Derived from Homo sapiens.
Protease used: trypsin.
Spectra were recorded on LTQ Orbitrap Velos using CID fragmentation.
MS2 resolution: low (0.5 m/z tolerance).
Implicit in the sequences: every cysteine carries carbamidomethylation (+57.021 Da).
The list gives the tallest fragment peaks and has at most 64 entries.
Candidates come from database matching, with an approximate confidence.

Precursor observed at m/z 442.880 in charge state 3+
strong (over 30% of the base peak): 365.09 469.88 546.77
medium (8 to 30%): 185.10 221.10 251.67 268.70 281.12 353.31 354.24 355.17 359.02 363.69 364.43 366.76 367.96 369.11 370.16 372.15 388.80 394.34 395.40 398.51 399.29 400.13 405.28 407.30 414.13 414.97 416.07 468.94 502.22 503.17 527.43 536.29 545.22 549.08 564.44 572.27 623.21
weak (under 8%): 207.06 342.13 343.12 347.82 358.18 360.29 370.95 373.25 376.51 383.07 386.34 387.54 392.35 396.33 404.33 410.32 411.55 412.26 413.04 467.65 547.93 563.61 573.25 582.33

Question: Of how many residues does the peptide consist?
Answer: A total of 11 residues.

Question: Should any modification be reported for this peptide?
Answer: Yes (a heavy SILAC label on R11).

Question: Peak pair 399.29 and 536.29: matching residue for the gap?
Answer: The residue matching the gap of 137.00 is histidine (H), residue mass 137.06.

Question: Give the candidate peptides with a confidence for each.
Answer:
* YAHQSGFHVDR[+10.0083]: firm

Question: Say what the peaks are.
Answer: 365.09 y9^3+, 546.77 y9^2+, 399.29 y3, 414.13 y7^2+, 536.29 y4, 372.15 b3, 185.10 y1, 400.13 y3 isotope, 207.06 a2, 582.33 y10^2+

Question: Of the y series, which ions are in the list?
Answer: y1, y3, y4, y7, y9 and y10.

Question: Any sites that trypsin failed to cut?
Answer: No, none.

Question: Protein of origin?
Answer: Isoleucine--tRNA ligase, cytoplasmic (IARS1, P41252), residues 71 to 81.

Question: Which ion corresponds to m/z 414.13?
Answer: For m/z 414.13, the assignment is y7^2+: the last 7 residues (SGFHVDR), charge 2+.